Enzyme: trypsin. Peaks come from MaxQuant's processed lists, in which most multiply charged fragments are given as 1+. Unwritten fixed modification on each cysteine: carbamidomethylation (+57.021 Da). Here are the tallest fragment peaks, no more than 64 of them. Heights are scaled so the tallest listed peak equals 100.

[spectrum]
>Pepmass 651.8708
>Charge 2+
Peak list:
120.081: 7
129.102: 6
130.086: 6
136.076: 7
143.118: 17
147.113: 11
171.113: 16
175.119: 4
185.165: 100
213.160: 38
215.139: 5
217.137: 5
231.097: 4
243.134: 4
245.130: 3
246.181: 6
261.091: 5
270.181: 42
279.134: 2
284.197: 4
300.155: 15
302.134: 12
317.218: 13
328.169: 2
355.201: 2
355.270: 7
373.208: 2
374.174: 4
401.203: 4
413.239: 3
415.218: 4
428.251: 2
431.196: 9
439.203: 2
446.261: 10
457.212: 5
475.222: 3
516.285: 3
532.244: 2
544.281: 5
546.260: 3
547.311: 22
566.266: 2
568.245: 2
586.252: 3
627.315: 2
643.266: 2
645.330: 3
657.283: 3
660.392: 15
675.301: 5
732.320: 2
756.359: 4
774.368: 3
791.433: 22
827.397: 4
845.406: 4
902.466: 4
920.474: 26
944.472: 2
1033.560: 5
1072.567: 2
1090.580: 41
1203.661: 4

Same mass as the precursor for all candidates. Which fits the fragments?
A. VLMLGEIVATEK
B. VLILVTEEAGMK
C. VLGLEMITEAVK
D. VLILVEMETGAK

Candidate C. How many b and y ions does each candidate match? 6 for A, 4 for B, 13 for C and 4 for D.

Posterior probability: 99%
What each peak is: 129.102 = y1-H2O, 130.086 = y1-NH3, 143.118 = LG-CO internal, 147.113 = y1, 171.113 = LG internal, 185.165 = a2, 213.160 = b2, 215.139 = IT internal, 217.137 = MI-CO internal, 231.097 = TE internal, 243.134 = LE internal, 245.130 = MI internal, 246.181 = y2, 261.091 = EM internal, 270.181 = b3, 284.197 = LGL internal, 300.155 = GLE internal, 302.134 = TEA internal, 317.218 = y3, 374.174 = LEM internal, 401.203 = TEAV internal, 413.239 = LGLE internal, 415.218 = ITEA internal, 428.251 = y4-H2O, 431.196 = GLEM internal, 446.261 = y4, 475.222 = EMIT internal, 547.311 = y5, 660.392 = y6, 791.433 = y7, 902.466 = y8-H2O, 920.474 = y8, 1033.560 = y9, 1072.567 = y10-H2O, 1090.580 = y10, 1203.661 = y11